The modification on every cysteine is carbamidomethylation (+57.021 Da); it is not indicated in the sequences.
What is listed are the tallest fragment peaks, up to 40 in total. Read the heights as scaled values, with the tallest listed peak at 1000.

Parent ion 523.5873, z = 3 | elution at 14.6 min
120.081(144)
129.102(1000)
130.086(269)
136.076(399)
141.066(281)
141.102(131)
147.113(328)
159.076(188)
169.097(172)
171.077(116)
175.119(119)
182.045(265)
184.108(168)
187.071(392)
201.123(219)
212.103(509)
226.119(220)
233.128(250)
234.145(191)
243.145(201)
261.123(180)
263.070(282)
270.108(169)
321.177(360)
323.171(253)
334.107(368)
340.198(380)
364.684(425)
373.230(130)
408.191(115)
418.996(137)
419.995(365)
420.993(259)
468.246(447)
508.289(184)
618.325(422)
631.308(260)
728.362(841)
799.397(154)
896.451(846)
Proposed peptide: ADM[Oxidation]PNKPAPYFSSK
Est. probability: 0.99
Other candidates: none
Modifications: oxidation on M3
Formula: C70H105N17O22S
Theoretical neutral mass: 1567.7341 Da
Mass error: +3.8 ppm
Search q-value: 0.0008
Precursor neutral mass: 1567.740 Da
Termini: one end was not made by the enzyme
Peaks accounted for: 120.081 -> Imm-F | 129.102 -> y(1)-H2O | 130.086 -> y(1)-NH3 | 136.076 -> Imm-Y | 141.102 -> int(PA-CO) | 147.113 -> y(1) | 159.076 -> a(2) | 169.097 -> int(PA) | 184.108 -> int(PN-CO) | 187.071 -> b(2) | 212.103 -> int(PN) | 233.128 -> int(PY-CO) | 234.145 -> y(2) | 243.145 -> int(NK) | 261.123 -> int(PY) | 263.070 -> int(DM[Oxidation]) | 270.108 -> b(3)-CH4SO | 321.177 -> y(3) | 334.107 -> b(3) | 340.198 -> int(PNK) | 364.684 -> y(6)^2 | 408.191 -> int(PYF) | 468.246 -> y(4) | 508.289 -> int(PNKPA) | 618.325 -> y(11)^2 | 631.308 -> y(5) | 728.362 -> y(6) | 799.397 -> y(7) | 896.451 -> y(8)

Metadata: Proteolysis was carried out with trypsin. Instrument used: Q Exactive. Fragmentation used: HCD.